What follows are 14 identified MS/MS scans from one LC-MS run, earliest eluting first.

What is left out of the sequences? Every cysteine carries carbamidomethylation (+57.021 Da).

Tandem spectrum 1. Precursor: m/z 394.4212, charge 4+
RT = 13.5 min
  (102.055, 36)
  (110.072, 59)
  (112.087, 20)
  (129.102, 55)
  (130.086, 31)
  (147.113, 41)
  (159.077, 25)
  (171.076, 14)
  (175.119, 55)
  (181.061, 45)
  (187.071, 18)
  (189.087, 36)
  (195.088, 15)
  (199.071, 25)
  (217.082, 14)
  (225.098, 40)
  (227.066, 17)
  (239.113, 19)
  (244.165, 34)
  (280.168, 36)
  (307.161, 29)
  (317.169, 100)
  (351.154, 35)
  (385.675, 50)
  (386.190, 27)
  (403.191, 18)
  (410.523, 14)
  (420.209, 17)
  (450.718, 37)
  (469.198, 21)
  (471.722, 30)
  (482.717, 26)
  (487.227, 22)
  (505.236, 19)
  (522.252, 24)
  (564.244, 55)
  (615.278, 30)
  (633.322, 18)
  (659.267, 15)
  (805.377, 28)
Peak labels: y1 147.11, y5²⁺ 317.17, y7 805.38, y7²⁺ 403.19, y8²⁺ 471.72, y11²⁺ 615.28, y11³⁺ 410.52, y1-H2O 129.10, y1-NH3 130.09, b2-H2O 227.07, a1 102.06, a2 217.08, int. DTRN 487.23, Imm-H 110.07, Imm-R-NH3 112.09
Leading candidate: EDTGETHGDTRNDK (prob. 90%)
Monoisotopic mass: 1573.6605 Da; Order not shown by the fragments: E1-T3, G4-T6, G8-D9, T10-D13

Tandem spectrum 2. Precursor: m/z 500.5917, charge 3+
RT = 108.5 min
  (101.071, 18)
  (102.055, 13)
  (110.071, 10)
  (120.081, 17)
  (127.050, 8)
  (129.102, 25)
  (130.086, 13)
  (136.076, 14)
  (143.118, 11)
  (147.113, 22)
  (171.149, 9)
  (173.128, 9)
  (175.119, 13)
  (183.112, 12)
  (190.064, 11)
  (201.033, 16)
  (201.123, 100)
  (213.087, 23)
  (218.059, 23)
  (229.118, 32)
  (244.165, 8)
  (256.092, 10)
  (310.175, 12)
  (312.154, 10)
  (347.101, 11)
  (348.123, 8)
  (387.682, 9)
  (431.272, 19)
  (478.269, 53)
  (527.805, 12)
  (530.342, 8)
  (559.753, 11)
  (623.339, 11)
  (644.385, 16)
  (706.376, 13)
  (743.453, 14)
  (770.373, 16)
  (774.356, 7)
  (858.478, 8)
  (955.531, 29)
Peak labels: y1 147.11, y4 431.27, y5 530.34, y6 644.39, y7 743.45, y8 858.48, y9 955.53, y9²⁺ 478.27, y10²⁺ 527.81, b2 218.06, b3 347.10, y1-H2O 129.10, y1-NH3 130.09, a2 190.06, int. VPD 312.15, Imm-E 102.06
Leading candidate: GCEVVPDVNVAGRK (prob. 99%)
Monoisotopic mass: 1498.7562 Da; Order not shown by the fragments: G1-C2, A11-R13

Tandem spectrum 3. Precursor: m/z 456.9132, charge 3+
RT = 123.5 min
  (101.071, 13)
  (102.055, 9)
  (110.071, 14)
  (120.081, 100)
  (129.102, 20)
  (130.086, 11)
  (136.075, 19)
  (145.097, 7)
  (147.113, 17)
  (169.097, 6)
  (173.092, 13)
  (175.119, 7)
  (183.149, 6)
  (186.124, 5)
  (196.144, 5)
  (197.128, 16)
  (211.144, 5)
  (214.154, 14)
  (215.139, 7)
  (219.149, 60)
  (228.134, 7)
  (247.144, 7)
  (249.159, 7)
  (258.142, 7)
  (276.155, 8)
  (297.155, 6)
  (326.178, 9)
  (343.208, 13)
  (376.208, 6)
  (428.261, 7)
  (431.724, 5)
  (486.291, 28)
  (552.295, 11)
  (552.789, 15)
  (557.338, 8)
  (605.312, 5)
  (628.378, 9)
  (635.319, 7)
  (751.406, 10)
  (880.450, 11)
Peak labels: y1 147.11, y2 276.16, y4 486.29, y7 751.41, y7²⁺ 376.21, y8 880.45, b2 247.14, y1-H2O 129.10, y1-NH3 130.09, y2-H2O 258.14, y8-H2O²⁺ 431.72, y10-H2O²⁺ 552.30, y10-NH3²⁺ 552.79, a2 219.15, int. PL-CO 183.15, int. PL 211.14, int. VQ 228.13, Imm-Q 101.07, Imm-E 102.06, Imm-H 110.07, Imm-F 120.08
Leading candidate: FVQLEGAHPLEK at M+1 (prob. 90%)
Monoisotopic mass: 1366.7245 Da; Order not shown by the fragments: F1-V2, Q3-L4, G6-H8, P9-L10

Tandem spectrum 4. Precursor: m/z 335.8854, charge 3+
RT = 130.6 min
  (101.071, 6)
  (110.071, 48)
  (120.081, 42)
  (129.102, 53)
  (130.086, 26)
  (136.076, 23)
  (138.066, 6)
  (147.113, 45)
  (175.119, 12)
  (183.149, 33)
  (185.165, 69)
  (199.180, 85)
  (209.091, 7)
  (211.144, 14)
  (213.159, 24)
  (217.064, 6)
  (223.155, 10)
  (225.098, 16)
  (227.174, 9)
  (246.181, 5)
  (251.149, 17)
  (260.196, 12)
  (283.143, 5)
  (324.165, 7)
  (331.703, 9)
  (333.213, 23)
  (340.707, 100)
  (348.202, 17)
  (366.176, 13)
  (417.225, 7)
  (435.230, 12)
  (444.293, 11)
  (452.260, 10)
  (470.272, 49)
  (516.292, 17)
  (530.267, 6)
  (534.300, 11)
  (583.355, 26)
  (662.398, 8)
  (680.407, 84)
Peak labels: y1 147.11, y2 246.18, y3 333.21, y4 470.27, y5 583.36, y6 680.41, y6²⁺ 340.71, b2 213.16, y1-H2O 129.10, y1-NH3 130.09, y4-H2O 452.26, y6-H2O 662.40, y6-H2O²⁺ 331.70, a2 185.17, int. IP-CO 183.15, int. LI-CO 199.18, int. IP 211.14, int. LH-CO 223.16, int. HS 225.10, int. LI 227.17, int. LH 251.15, int. HSV 324.17, int. PLH 348.20, int. PLHSV 534.30, Imm-H 110.07
Leading candidate: VLIPLHSVK (prob. 99%)
Monoisotopic mass: 1004.6383 Da; Order not shown by the fragments: V1-L2

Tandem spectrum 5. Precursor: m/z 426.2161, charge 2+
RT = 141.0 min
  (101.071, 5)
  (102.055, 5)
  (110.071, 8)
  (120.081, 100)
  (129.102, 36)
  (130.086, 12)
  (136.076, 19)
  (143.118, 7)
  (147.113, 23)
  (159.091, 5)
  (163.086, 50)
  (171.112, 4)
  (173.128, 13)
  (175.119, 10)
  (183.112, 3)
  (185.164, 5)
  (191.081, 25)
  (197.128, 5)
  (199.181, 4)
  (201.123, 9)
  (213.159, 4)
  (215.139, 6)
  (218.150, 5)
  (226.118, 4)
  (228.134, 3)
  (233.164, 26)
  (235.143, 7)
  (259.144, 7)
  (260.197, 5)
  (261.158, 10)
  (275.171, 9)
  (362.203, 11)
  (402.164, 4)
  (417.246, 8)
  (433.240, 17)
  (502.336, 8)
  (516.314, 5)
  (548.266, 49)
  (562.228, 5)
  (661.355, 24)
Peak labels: y1 147.11, y2 218.15, y3 275.17, y4 362.20, y5 433.24, y6 548.27, y7 661.36, b1 191.08, y1-H2O 129.10, y1-NH3 130.09, y2-NH3 201.12, a1 163.09, Imm-F 120.08
Leading candidate: [Carbamyl]-FLDASGAK (prob. 99%)
Monoisotopic mass: 850.4185 Da; Order not shown by the fragments: none

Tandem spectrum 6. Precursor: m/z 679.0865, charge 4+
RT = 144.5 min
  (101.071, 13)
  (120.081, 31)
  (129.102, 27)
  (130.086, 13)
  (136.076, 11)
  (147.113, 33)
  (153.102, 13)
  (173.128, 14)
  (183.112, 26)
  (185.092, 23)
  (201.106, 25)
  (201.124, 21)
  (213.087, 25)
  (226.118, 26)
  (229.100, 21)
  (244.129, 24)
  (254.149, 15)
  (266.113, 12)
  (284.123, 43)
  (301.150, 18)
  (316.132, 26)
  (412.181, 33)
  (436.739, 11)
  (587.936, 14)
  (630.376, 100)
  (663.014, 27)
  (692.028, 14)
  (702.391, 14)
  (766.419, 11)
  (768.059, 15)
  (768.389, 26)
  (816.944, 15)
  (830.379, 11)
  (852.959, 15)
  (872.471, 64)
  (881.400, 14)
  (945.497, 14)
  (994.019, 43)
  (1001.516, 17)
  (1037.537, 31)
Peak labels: y1 147.11, y13²⁺ 702.39, y14²⁺ 766.42, y15²⁺ 816.94, y18²⁺ 945.50, y19²⁺ 994.02, y19³⁺ 663.01, y20²⁺ 1037.54, y20³⁺ 692.03, y22³⁺ 768.06, b2 213.09, b3 284.12, b4 412.18, y1-H2O 129.10, y1-NH3 130.09, b3-H2O 266.11, b18-NH3²⁺ 881.40, a2 185.09, int. PM-CO 201.11, int. QP 226.12, int. PM 229.10, int. ATQ 301.15, int. PMS 316.13, Imm-Q 101.07, Imm-Y 136.08, y22³⁺ isotope 768.39
Leading candidate: DPAQPMSPGEATQSGARPADRYGLLK (prob. 90%)
Monoisotopic mass: 2712.3290 Da; Order not shown by the fragments: D1-P2, P5-M6, G9-A11, S14-L25

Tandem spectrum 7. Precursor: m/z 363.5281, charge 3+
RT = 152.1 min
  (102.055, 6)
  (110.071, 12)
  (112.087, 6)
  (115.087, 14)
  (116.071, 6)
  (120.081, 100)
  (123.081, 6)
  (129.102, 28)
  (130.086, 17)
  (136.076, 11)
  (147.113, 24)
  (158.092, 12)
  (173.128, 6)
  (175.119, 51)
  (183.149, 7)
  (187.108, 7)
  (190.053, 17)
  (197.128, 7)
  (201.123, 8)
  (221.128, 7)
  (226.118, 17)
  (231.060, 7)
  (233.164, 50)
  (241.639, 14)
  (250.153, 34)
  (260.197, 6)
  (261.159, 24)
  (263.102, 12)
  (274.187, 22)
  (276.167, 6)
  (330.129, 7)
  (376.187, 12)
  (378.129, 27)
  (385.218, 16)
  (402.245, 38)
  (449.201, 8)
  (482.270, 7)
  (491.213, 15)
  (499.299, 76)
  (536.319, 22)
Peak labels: y1 175.12, y2 274.19, y3 402.25, y4 499.30, y4²⁺ 250.15, b2 261.16, b3 376.19, b4 491.21, y1-NH3 158.09, y3-NH3 385.22, y4-NH3 482.27, y4-NH3²⁺ 241.64, a2 233.16, int. VP 197.13, int. PQ 226.12, int. DD 231.06, int. FD 263.10, int. DDV 330.13, int. FDD 378.13, Imm-R-NH3 112.09, Imm-F 120.08
Leading candidate: LFDDVPQVR (prob. 99%)
Monoisotopic mass: 1087.5662 Da; Order not shown by the fragments: L1-F2

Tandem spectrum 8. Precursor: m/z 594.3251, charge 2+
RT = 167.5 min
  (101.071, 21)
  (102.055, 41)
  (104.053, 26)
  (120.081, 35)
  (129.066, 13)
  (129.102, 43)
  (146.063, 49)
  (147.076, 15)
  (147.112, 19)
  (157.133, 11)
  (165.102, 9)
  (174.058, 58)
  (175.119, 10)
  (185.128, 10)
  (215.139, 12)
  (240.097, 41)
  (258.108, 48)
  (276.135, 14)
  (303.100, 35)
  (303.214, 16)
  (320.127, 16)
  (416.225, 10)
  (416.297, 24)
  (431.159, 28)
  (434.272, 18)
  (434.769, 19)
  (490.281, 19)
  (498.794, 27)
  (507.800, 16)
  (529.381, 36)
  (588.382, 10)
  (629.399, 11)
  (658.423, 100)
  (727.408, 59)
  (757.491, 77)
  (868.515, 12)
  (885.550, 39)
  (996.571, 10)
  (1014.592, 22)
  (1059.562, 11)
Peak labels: y1 147.11, y2 303.21, y3 416.30, y4 529.38, y5 658.42, y6 757.49, y7 885.55, y8 1014.59, y8²⁺ 507.80, b1 174.06, b2 303.10, b3 431.16, y1-H2O 129.10, y7-NH3 868.52, y7-H2O²⁺ 434.27, y7-NH3²⁺ 434.77, y8-H2O²⁺ 498.79, a1 146.06, int. EQ-H2O 240.10, int. EQ 258.11, Imm-Q 101.07, Imm-E 102.06, Imm-M 104.05
Leading candidate: [Acetyl]-MEQVEILRK (prob. 99%)
Monoisotopic mass: 1186.6380 Da; Order not shown by the fragments: none

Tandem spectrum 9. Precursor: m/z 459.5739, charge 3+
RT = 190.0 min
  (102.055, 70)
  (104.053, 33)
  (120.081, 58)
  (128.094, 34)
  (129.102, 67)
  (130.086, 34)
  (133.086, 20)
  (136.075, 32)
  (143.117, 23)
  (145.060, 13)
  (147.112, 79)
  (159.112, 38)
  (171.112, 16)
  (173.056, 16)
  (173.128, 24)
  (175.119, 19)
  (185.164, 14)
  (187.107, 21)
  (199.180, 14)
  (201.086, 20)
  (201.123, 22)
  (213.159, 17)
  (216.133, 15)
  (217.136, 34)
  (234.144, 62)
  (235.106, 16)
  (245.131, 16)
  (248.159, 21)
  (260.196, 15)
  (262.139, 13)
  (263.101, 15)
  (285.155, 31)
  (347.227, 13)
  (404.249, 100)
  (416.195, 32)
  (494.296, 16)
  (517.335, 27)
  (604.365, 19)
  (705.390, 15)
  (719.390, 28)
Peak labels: y1 147.11, y2 234.14, y3 347.23, y4 404.25, y5 517.34, y6 604.37, y7 719.39, b2 245.13, b4 416.20, y1-H2O 129.10, y1-NH3 130.09, y2-H2O 216.13, a2 217.14, int. GL-CO 143.12, int. GL 171.11, int. SI-CO 173.13, int. SI 201.12, int. LNG 285.16, Imm-E 102.06, Imm-M 104.05
Leading candidate: MLNGLEDSIGLSK (prob. 99%)
Monoisotopic mass: 1375.7017 Da; Order not shown by the fragments: M1-L2, N3-G4, L5-E6

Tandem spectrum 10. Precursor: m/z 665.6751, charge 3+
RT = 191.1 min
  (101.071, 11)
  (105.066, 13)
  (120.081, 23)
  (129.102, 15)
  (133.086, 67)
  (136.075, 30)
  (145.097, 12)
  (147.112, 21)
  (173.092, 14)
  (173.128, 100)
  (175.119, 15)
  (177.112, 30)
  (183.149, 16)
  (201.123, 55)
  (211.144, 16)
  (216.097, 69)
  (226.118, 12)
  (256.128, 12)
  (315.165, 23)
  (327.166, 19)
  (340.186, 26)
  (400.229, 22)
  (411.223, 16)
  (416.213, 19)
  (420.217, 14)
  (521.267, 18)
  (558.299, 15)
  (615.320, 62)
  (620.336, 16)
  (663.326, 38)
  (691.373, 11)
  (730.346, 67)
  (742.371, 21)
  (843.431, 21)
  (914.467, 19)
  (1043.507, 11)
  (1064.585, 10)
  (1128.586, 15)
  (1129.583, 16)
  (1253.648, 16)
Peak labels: y1 175.12, y4 400.23, y6 558.30, y7 615.32, y8 730.35, y9 843.43, y10 914.47, y11 1043.51, y13 1253.65, b2 216.10, b3 315.17, b4 416.21, b8 742.37, int. GPA 226.12, int. PSA 256.13, int. PSAA 327.17, int. PLE 340.19, int. APLE 411.22, Imm-Q 101.07
Leading candidate: SQVTPSAAPLEALDGGTGPAR (prob. 99%)
Monoisotopic mass: 1994.0069 Da; Order not shown by the fragments: S1-Q2, P5-A8, P9-L10, G16-T17, G18-A20

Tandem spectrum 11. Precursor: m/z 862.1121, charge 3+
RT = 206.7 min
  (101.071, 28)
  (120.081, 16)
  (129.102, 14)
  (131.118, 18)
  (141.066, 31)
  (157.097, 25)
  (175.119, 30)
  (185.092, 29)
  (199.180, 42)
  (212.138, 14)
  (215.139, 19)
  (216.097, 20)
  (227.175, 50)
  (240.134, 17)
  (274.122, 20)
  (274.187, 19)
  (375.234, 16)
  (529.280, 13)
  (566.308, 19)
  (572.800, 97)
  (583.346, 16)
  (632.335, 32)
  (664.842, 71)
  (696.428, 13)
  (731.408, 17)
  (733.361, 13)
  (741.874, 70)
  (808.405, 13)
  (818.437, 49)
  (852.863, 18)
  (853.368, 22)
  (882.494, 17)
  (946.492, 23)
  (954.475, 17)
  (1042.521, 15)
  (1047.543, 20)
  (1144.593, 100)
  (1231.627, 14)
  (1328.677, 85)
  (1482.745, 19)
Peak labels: y1 175.12, y2 274.19, y3 375.23, y5 632.34, y6 731.41, y7 818.44, y8 946.49, y9 1047.54, y10 1144.59, y10²⁺ 572.80, y11 1231.63, y12 1328.68, y12²⁺ 664.84, b2 227.18, b5 583.35, b6 696.43, b8 882.49, a2 199.18, int. PS-CO 157.10, int. PS 185.09, int. SQ 216.10, Imm-Q 101.07
Leading candidate: ILLENLGEASSQPSPTQSVQETVR at M+1 (prob. 90%)
Monoisotopic mass: 2582.3188 Da; Order not shown by the fragments: L3-N5, G7-E8, A9-Q12, Q20-E21

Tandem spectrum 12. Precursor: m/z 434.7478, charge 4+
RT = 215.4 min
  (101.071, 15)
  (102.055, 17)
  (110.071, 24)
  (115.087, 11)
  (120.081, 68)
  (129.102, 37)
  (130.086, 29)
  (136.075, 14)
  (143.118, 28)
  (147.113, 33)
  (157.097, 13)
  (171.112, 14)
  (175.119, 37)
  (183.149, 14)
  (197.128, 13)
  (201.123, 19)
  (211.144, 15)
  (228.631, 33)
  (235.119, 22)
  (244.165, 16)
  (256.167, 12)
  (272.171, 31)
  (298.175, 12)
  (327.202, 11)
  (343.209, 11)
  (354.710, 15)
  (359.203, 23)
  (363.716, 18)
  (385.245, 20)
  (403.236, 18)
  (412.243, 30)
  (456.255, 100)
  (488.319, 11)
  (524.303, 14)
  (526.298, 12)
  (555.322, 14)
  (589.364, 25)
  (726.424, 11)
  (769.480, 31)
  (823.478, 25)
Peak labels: y1 175.12, y4 488.32, y5 589.36, y6 726.42, y6²⁺ 363.72, y7 823.48, y7²⁺ 412.24, y6-H2O²⁺ 354.71, y7-H2O²⁺ 403.24, y9-NH3²⁺ 524.30, b3-H2O 298.18, Imm-Q 101.07, Imm-E 102.06, Imm-H 110.07
Leading candidate: TTIENIQLPHTLLSR (prob. 90%)
Monoisotopic mass: 1734.9628 Da; Order not shown by the fragments: T1-L8, L12-S14

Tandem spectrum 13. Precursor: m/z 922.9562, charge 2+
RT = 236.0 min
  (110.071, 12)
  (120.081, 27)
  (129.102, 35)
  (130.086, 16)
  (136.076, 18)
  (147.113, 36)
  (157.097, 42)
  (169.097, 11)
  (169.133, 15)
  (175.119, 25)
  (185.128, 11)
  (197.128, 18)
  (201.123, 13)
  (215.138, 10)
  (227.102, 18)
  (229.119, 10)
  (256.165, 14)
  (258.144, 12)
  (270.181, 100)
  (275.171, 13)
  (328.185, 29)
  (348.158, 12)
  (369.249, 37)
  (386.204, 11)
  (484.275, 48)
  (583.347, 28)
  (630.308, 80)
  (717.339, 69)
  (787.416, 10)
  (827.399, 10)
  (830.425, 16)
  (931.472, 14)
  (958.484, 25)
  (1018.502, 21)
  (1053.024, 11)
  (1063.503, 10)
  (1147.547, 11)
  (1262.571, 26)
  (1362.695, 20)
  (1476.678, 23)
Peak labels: y1 147.11, y2 275.17, y5 630.31, y6 717.34, y7 830.43, y8 931.47, y9 1018.50, y10 1147.55, y11 1262.57, y13 1476.68, b1 157.10, b2 270.18, b3 369.25, b4 484.28, b5 583.35, y1-NH3 130.09, y2-NH3 258.14, y3-H2O 386.20, a1 129.10, int. TL-H2O 197.13, int. LS 201.12, int. TL 215.14, int. PE 227.10, int. LVD 328.19
Leading candidate: [Carbamyl]-LLVDVDESTLSPEEQK (prob. 99%)
Monoisotopic mass: 1843.9051 Da; Order not shown by the fragments: P12-E14

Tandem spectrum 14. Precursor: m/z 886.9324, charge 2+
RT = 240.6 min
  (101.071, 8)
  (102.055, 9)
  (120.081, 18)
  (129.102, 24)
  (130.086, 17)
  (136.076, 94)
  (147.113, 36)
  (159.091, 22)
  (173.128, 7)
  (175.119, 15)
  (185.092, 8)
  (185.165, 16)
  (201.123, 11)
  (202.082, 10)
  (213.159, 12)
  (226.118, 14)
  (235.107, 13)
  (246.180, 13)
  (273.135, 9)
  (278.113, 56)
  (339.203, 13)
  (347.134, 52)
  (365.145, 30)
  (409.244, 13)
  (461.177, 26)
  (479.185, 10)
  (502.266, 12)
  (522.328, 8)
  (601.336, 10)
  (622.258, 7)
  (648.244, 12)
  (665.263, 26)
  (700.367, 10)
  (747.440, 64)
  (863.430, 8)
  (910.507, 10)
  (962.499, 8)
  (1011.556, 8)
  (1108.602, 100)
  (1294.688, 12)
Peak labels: y1 147.11, y2 246.18, y3 409.24, y4 522.33, y6 747.44, y7 910.51, y8 1011.56, y9 1108.60, y10 1294.69, b2 278.11, b3 365.15, b4 479.19, b5 665.26, y1-H2O 129.10, y1-NH3 130.09, b3-H2O 347.13, b4-H2O 461.18, b5-NH3 648.24, int. SN 202.08, int. PQ 226.12, int. PQL 339.20, int. YPQL 502.27, int. PQLYV 601.34, int. PTYPQL 700.37, Imm-Q 101.07, Imm-Y 136.08, Imm-W 159.09
Leading candidate: [Carbamyl]-AYSNWPTYPQLYVK (prob. 99%)
Monoisotopic mass: 1771.8570 Da; Order not shown by the fragments: A1-Y2, P9-Q10

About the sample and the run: The biological material was derived from Homo sapiens. Recorded for this sample: material: cell line; strain: TYKNUCP. Enzyme used for proteolysis: trypsin. Note that fragmentation was by HCD.